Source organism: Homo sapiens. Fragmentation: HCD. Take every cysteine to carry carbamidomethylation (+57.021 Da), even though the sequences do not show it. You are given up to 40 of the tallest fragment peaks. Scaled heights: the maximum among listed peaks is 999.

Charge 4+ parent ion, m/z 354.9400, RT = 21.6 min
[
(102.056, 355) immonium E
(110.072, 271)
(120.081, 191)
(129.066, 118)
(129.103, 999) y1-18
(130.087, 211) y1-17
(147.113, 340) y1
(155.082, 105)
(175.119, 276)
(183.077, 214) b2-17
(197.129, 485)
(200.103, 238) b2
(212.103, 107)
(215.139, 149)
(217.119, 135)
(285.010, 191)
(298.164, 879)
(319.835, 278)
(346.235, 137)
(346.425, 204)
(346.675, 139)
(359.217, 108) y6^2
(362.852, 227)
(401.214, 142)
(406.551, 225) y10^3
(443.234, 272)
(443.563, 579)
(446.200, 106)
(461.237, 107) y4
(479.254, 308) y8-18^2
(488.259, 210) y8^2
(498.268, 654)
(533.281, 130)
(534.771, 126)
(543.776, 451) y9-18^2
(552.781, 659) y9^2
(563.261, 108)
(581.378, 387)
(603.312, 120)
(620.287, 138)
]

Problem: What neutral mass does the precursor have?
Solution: First m/z − 1.00728, then × 4: 1415.731 Da.

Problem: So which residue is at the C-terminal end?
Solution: K (lysine).

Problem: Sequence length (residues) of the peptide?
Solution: Residues: 12.

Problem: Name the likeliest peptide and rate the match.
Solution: AQIEEEKKNAEK, almost certain, 99%

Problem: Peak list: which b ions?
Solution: b2.

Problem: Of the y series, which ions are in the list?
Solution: y1, y4, y6, y8, y9 and y10.

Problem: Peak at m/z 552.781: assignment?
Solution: You are looking at y9^2 at m/z 552.781, which corresponds to the last 9 residues (EEEKKNAEK), charge 2+.

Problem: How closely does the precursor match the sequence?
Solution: We calculate m/z 354.9387, so the error is +3.7 ppm.